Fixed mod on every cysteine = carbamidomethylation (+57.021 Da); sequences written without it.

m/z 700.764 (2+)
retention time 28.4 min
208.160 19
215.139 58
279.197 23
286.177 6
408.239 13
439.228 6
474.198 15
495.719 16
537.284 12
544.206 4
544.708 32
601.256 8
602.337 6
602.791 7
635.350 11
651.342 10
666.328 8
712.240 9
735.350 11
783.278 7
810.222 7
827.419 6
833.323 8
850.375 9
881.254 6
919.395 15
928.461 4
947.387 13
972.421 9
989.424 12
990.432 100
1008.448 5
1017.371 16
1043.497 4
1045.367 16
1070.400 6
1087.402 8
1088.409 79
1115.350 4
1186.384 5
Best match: TIAS[+79.9663]DS[+79.9663]EEEAGK[+4.0251] (confidence 0.99)
Formula: C49H79[2H]4N13O30P2 | Theoretical neutral mass: 1399.5095 Da | Source protein: Protein IWS1 homolog (IWS1, Q96ST2) | Residues: 435-446 | Observed mass: 1399.513 Da | Residues the ladder does not order: T1-I2, S4-D5, G11-K12
Fragment assignments: 208.16 (y(2)), 279.20 (y(3)), 408.24 (y(4)), 537.28 (y(5)), 666.33 (y(6)), 833.32 (y(7)), 1115.35 (y(9)), 1186.38 (y(10)), 215.14 (b(2)), 286.18 (b(3)), 735.35 (y(7)-H3PO4), 850.38 (y(8)-H3PO4), 1017.37 (y(9)-H3PO4), 1088.41 (y(10)-H3PO4), 544.71 (y(10)-H3PO4++), 601.26 (y(11)-H3PO4++)

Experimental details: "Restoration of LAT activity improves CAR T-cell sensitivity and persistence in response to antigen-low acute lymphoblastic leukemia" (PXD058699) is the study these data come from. The sample was obtained from Homo sapiens. Sample details: strain: Jurkat (CD22BBz CAR clone) co-incubated with NALM6; material: cells; time: 15 min co-incubation; extract: phosphopeptides (TiO2 and Fe-NTA enrichment); fraction: high pH fraction 6. Proteolysis was carried out with trypsin. These are HCD spectra acquired on Q Exactive HF-X.